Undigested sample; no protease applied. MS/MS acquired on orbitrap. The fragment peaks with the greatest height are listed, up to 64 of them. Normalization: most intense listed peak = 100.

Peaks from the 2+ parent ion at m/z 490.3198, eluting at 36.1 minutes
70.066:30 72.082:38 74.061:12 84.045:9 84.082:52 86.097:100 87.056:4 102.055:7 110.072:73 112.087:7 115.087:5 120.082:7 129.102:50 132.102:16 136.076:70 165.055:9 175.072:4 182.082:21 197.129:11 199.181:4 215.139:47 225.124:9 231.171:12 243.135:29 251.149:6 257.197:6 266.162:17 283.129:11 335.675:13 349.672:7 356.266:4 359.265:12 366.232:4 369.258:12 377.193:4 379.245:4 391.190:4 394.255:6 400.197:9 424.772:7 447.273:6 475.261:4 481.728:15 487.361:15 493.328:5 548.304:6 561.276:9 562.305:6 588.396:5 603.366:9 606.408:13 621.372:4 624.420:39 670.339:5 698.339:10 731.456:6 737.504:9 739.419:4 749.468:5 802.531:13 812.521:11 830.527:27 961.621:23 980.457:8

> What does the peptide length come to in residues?
It contains 8 residues.

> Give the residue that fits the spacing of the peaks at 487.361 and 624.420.
A gap of 137.059 fits histidine (H), residue mass 137.059.

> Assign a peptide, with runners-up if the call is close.
ELIHKKVL (99%)

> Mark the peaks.
132.102 → y1
231.171 → y2
359.265 → y3
487.361 → y4
624.420 → y5
737.504 → y6
369.258 → y6²⁺
243.135 → b2
621.372 → b5
749.468 → b6
424.772 → b7²⁺
225.124 → b2-H2O
603.366 → b5-H2O
731.456 → b6-H2O
366.232 → b6-H2O²⁺
830.527 → b7-H2O
102.055 → a1
215.139 → a2
251.149 → int(IH)
257.197 → int(KK)
266.162 → int(HK)
356.266 → int(KKV)
379.245 → int(IHK)
394.255 → int(HKK)
493.328 → int(HKKV)
72.082 → V immonium
84.045 → E-H2O immonium
84.082 → K-NH3 immonium
86.097 → L/I immonium
110.072 → H immonium

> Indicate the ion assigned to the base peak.
Ion L/I immonium is the peak at m/z 86.097: the immonium ion of leucine or isoleucine.